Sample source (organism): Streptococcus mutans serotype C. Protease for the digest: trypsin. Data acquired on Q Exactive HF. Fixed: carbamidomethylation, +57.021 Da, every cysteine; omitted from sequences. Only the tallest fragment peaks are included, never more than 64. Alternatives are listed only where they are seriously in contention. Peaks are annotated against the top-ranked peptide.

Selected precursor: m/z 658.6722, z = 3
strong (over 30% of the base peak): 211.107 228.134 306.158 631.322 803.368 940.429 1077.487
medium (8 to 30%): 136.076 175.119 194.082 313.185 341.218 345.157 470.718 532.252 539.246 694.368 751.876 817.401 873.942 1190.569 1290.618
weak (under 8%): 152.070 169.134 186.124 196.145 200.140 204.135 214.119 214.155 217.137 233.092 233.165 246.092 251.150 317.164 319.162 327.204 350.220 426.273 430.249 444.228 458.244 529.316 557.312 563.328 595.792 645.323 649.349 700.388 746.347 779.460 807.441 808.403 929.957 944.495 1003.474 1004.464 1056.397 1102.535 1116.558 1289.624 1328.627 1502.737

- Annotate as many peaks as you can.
  m/z 175.119: y1 +R
m/z 306.158: y2 +M
m/z 532.252: y4 +PE
m/z 631.322: y5 +V
m/z 746.347: y6 +D
m/z 803.368: y7 +G
m/z 940.429: y8 +H
m/z 470.718: y8^2
m/z 1077.487: y9 +H
m/z 539.246: y9^2
m/z 1190.569: y10 +L
m/z 595.792: y10^2
m/z 645.323: y11^2 +V
m/z 1502.737: y14 +GGV
m/z 751.876: y14^2
m/z 817.401: y15^2 +M
m/z 873.942: y16^2 +I
m/z 228.134: b2 +VQ
m/z 341.218: b3 +I
m/z 211.107: b2-NH3
m/z 200.140: a2
m/z 214.119: internal-GGV
m/z 246.092: internal-MGG
m/z 251.150: internal-LH
m/z 313.185: internal-GGVV
m/z 345.157: internal-MGGV
m/z 350.220: internal-VLH

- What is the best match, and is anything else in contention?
  VQIMGGVVLHHGDVPEMR
Probability correct: 99%
Other candidates: none close

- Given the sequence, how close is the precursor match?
  The theoretical m/z is 658.6731, which gives an error of -1.4 ppm.